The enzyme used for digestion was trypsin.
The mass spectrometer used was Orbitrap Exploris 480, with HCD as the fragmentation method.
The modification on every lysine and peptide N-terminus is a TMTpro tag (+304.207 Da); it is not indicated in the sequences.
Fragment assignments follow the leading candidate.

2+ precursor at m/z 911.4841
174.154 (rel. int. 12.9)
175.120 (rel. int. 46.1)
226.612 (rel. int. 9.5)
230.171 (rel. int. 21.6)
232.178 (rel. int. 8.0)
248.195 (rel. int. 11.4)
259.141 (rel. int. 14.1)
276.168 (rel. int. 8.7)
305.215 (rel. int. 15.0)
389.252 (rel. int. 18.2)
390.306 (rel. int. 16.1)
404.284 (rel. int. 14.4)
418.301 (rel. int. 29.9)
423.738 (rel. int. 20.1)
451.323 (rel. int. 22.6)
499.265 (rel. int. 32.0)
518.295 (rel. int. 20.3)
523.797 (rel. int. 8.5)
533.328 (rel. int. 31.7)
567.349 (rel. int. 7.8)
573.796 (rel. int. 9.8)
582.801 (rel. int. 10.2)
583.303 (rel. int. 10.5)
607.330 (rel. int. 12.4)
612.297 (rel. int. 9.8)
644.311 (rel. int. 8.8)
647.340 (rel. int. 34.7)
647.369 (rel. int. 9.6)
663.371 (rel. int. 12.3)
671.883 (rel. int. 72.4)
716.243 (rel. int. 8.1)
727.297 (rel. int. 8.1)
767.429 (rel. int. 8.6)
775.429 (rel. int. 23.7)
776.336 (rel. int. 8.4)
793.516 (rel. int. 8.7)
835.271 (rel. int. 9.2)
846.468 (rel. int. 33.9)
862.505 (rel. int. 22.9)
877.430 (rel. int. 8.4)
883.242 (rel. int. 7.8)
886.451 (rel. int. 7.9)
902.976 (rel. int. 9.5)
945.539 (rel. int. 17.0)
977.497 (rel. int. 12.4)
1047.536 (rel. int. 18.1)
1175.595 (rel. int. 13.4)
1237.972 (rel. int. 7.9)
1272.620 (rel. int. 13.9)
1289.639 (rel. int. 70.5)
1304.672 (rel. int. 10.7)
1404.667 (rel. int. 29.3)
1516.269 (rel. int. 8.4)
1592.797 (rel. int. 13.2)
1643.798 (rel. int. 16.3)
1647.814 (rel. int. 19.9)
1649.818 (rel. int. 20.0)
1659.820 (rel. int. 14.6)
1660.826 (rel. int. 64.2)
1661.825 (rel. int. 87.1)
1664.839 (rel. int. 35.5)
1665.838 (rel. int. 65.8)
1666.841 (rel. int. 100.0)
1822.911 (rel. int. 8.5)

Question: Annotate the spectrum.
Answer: 175.120 y1; 276.168 y2; 389.252 y3; 518.295 y4; 647.340 y5; 877.430 y7; 1047.536 y9; 1175.595 y10; 1289.639 y11; 1404.667 y12; 418.301 b1; 533.328 b2; 647.369 b3; 775.429 b4; 846.468 b5; 945.539 b6; 1304.672 b9; 259.141 y2-NH3; 1272.620 y11-NH3; 390.306 a1; 902.976 precursor-NH3^2; 305.215 cleaved tag

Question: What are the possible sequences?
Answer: LDNQAVTEEELTR (99%)

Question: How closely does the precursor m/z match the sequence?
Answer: Taking 911.4793 as the calculated m/z, the error equals +5.3 ppm.

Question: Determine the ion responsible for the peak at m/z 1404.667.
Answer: m/z 1404.667 = y12; the last 12 residues (DNQAVTEEELTR), charge 1+.